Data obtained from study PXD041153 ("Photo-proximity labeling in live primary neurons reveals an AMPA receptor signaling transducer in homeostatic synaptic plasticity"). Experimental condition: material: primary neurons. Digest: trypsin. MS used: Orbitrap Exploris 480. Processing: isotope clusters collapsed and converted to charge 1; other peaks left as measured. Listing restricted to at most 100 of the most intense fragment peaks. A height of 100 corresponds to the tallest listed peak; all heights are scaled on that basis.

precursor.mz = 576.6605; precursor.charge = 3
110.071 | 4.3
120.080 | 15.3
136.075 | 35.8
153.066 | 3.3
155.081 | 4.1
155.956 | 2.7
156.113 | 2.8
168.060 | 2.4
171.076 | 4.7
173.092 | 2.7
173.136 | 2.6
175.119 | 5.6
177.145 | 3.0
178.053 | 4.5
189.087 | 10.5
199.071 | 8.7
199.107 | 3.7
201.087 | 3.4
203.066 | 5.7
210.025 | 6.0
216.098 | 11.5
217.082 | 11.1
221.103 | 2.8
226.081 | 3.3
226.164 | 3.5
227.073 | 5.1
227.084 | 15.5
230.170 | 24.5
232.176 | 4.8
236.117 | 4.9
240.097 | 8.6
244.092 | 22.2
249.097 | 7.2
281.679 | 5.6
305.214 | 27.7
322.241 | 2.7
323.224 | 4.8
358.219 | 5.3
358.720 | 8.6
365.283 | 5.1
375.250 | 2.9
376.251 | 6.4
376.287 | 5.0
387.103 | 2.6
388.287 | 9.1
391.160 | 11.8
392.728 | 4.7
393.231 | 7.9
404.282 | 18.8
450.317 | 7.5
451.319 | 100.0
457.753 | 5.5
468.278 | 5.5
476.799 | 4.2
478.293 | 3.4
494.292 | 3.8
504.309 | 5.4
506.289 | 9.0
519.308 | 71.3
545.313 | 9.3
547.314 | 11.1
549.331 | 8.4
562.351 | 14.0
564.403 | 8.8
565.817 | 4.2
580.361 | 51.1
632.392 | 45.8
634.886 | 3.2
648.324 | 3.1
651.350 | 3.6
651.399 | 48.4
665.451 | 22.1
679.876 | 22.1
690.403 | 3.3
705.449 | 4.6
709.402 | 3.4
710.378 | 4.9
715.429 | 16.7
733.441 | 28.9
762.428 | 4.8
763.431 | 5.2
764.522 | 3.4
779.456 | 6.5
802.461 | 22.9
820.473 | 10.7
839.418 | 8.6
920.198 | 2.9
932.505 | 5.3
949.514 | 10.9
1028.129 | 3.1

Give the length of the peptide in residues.
Number of residues: 10.

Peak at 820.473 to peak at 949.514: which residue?
Peak-to-peak difference 129.041; matches glutamate (E), residue mass 129.043.

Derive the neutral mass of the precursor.
Mass (neutral) 1726.960 Da, computed as (m/z − 1.00728) × 3.

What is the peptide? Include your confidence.
[TMTpro]-VDLTSEQAEK[TMTpro]
Assignment confidence: 0.99

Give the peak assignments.
171.076 [int TS-18], 173.092 [int AE-28], 189.087 [int TS], 199.071 [int SE-18], 201.087 [int AE], 217.082 [int SE], 226.164 [y1^2+], 281.679 [y2-18^2+], 305.214 [tag ion], 376.287 [a1], 404.282 [b1], 451.319 [y1], 519.308 [b2], 562.351 [y2-18], 580.361 [y2], 632.392 [b3], 651.399 [y3], 705.449 [a4], 715.429 [b4-18], 733.441 [b4], 762.428 [y4-17], 779.456 [y4], 802.461 [b5-18], 820.473 [b5], 949.514 [b6]

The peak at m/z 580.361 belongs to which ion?
For m/z 580.361, the assignment is y2: the last 2 residues (EK), charge 1+.

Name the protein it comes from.
Family with sequence similarity 98, member B (Fam98b, D4AE02), residues 197 to 206; the same sequence is also encoded elsewhere (other genes: 1).